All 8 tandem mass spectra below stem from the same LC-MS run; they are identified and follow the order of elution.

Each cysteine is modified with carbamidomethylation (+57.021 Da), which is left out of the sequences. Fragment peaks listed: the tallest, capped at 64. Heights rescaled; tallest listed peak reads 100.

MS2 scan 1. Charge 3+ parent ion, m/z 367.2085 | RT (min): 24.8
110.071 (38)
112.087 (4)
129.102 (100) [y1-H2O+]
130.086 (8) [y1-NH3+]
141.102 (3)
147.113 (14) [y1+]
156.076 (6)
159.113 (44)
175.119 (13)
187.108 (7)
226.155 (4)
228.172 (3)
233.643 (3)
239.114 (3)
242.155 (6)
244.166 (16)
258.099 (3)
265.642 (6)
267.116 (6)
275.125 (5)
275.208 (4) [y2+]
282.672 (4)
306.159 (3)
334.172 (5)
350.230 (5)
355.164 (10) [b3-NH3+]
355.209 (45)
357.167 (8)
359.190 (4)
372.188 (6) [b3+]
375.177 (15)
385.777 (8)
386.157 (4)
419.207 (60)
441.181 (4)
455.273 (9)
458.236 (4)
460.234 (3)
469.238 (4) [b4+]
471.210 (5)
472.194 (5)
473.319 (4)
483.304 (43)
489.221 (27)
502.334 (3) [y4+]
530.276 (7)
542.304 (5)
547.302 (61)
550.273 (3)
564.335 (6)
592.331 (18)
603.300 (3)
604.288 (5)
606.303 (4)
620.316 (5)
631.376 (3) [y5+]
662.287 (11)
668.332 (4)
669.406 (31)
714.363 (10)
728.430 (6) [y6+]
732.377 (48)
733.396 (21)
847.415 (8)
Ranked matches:
* KNEPEQVKK	90%
Mass error: +0.3 ppm
Bonds covered: 5 of 8
Residues the ladder does not order: K1-E3, Q6-V7

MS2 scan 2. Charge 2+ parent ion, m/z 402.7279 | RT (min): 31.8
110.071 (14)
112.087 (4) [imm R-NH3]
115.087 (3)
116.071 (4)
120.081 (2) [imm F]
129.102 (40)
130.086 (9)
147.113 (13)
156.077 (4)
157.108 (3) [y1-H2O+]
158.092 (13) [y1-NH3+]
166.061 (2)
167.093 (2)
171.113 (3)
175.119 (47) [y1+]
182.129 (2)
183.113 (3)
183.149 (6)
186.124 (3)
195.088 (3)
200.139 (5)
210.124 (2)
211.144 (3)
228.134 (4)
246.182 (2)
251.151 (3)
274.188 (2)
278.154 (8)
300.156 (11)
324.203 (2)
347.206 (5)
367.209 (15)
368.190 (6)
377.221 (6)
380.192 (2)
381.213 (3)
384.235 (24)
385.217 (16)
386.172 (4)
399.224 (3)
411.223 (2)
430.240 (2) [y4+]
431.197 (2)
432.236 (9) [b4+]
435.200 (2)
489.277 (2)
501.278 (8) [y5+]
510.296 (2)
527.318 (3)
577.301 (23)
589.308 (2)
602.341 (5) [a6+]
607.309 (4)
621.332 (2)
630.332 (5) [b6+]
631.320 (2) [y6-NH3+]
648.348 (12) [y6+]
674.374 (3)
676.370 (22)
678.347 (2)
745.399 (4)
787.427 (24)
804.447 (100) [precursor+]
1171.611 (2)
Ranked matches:
* RFAGPTR	99%
Mass error: +1.3 ppm
Bonds covered: 5 of 6
Residues the ladder does not order: P5-T6
Another precursor seems to contribute: KVAEVMK/2 at m/z 402.74, with y1+ 147.113, y2+ 278.154, y3+ 377.221, b5+ 527.318, y5+ 577.301, y6+ 676.370

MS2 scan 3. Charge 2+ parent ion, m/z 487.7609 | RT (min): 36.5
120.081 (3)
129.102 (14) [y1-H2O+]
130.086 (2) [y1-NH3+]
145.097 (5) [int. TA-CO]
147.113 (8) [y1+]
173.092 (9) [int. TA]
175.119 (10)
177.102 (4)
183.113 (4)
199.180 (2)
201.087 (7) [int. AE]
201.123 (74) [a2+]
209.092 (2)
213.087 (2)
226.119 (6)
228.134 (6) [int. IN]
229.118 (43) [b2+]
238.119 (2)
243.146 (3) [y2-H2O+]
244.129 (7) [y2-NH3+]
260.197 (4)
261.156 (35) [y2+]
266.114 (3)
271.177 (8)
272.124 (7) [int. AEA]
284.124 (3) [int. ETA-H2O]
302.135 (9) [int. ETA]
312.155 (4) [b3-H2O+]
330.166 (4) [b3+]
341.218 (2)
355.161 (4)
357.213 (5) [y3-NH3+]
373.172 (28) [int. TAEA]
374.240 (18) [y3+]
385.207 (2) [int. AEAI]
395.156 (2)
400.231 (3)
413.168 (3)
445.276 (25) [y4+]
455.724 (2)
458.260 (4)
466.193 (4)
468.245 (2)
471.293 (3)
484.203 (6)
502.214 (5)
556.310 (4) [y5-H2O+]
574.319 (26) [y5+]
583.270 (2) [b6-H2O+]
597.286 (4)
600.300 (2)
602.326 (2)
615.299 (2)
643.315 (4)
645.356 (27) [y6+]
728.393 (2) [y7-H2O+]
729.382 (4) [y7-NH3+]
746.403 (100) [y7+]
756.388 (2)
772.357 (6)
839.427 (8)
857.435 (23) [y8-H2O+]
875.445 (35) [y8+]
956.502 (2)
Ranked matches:
* VETAEAINK	99%
Mass error: -0.8 ppm
Bonds covered: 8 of 8
Residues the ladder does not order: none

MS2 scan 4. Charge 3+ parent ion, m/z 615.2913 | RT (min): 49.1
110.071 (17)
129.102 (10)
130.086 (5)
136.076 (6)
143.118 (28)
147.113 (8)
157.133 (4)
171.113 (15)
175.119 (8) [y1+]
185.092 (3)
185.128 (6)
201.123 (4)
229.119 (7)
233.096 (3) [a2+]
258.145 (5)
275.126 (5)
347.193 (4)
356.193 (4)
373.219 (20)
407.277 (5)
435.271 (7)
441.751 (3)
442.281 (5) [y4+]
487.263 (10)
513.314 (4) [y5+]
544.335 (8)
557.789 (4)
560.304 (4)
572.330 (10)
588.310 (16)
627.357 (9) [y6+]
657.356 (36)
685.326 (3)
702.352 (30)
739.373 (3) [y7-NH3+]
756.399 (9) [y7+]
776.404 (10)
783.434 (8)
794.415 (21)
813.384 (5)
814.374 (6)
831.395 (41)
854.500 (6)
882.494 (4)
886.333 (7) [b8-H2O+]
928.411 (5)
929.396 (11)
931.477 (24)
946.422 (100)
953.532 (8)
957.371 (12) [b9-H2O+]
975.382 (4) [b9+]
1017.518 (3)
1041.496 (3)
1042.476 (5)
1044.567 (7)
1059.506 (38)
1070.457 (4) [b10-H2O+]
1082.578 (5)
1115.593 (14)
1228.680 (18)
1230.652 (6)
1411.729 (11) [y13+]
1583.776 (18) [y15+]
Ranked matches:
* EMGDGREEAIENAGPIR	90%
Mass error: -0.5 ppm
Bonds covered: 8 of 16
Residues the ladder does not order: E1-M2, G3-D4, G5-A9, G14-I16

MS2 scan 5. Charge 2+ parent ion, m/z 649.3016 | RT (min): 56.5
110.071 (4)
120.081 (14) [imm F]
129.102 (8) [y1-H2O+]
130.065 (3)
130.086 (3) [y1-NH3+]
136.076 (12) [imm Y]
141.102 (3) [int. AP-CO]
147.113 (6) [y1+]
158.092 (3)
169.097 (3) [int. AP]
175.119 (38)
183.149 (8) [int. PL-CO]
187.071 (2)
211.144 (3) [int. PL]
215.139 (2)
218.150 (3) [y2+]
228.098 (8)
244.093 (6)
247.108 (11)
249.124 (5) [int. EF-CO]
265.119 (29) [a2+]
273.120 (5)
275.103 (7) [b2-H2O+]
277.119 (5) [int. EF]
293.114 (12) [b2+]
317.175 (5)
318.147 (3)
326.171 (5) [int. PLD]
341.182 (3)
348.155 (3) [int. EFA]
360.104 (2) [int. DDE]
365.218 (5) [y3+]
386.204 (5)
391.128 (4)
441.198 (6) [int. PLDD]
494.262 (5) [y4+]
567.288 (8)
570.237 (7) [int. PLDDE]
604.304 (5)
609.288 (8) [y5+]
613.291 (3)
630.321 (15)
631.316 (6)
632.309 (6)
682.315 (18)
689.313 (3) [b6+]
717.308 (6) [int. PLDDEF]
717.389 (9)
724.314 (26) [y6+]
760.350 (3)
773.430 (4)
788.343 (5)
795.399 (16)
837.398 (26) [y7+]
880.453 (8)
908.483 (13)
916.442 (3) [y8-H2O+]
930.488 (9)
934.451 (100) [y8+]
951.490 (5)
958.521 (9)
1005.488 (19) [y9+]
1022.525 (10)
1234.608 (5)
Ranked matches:
* EYAPLDDEFAK	99%
Mass error: +1.0 ppm
Bonds covered: 9 of 10
Residues the ladder does not order: E1-Y2

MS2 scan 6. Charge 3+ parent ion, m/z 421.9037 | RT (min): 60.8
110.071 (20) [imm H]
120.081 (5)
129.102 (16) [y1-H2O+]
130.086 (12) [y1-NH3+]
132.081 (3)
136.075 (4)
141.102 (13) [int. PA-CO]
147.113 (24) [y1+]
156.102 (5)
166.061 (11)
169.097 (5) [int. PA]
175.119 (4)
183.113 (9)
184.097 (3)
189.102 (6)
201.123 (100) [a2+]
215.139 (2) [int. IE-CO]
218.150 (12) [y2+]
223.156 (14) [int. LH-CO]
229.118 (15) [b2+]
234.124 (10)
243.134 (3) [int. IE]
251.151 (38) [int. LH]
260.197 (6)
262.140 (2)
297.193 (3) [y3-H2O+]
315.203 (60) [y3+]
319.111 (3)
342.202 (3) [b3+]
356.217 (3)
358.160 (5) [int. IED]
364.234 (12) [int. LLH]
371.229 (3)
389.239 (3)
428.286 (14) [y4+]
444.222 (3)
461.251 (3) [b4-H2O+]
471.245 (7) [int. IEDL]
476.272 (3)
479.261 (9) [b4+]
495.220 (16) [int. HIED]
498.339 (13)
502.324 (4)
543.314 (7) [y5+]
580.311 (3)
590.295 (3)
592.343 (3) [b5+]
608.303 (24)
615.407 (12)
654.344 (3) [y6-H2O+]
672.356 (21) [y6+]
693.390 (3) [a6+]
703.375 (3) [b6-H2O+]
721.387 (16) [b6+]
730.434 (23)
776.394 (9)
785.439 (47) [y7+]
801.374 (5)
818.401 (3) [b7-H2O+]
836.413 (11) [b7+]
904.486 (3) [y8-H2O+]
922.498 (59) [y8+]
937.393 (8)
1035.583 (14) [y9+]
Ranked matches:
* DLLHIEDLPAK	99%
Mass error: +1.8 ppm
Bonds covered: 9 of 10
Residues the ladder does not order: D1-L2

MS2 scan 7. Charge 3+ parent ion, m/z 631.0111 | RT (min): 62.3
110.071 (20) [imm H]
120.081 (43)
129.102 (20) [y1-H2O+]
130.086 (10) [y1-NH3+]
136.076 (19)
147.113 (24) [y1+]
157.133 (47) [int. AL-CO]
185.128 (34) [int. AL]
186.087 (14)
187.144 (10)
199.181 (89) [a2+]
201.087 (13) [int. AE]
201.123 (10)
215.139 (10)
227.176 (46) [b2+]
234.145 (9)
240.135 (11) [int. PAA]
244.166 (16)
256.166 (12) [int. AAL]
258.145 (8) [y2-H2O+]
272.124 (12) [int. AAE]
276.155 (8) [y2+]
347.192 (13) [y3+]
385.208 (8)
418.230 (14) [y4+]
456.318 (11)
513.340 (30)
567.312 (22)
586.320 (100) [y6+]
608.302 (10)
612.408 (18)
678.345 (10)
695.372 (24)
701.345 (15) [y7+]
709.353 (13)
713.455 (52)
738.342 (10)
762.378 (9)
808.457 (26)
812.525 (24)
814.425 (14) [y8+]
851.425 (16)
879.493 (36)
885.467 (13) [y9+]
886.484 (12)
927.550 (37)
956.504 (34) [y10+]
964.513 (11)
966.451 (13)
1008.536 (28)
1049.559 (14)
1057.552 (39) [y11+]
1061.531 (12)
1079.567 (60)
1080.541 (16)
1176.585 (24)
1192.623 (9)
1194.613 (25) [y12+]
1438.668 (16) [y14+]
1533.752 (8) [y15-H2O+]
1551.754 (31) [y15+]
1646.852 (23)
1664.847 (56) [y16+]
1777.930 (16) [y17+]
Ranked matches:
* LLLLDEHTAALDPAAAEK	99%
Mass error: +0.9 ppm
Bonds covered: 15 of 17
Residues the ladder does not order: D5-E6, P13-A14

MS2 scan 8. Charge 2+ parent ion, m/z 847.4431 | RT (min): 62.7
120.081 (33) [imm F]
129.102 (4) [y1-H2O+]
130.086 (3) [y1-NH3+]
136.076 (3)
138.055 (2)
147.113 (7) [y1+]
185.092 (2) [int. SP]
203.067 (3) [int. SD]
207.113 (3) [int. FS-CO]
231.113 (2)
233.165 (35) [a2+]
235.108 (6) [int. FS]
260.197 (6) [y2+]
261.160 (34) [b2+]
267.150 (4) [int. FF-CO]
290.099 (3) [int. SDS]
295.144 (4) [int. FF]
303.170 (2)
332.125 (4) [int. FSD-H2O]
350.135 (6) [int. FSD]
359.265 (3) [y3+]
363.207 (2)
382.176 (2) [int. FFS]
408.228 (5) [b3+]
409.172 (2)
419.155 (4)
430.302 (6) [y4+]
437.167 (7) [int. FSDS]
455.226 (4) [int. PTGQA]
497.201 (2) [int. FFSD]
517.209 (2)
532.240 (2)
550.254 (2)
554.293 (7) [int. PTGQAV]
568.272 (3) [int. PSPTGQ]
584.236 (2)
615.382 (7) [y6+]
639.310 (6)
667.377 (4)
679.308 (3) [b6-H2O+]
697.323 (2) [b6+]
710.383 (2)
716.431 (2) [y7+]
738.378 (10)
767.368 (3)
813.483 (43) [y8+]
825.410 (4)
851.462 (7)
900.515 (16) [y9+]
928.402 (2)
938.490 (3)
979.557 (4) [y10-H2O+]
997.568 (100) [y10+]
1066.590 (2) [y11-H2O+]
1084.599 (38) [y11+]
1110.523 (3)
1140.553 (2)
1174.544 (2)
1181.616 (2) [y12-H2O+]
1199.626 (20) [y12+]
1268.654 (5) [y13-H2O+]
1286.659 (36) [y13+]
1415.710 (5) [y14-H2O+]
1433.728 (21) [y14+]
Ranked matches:
* LFFSDSPSPTGQAVIK	99%
Mass error: -0.4 ppm
Bonds covered: 13 of 15
Residues the ladder does not order: L1-F2, G11-Q12

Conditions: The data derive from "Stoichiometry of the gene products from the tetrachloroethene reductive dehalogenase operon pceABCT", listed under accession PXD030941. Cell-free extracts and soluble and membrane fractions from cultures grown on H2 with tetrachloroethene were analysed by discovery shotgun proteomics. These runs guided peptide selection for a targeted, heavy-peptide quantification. Digestion enzyme: trypsin. The data come from Orbitrap Exploris 480.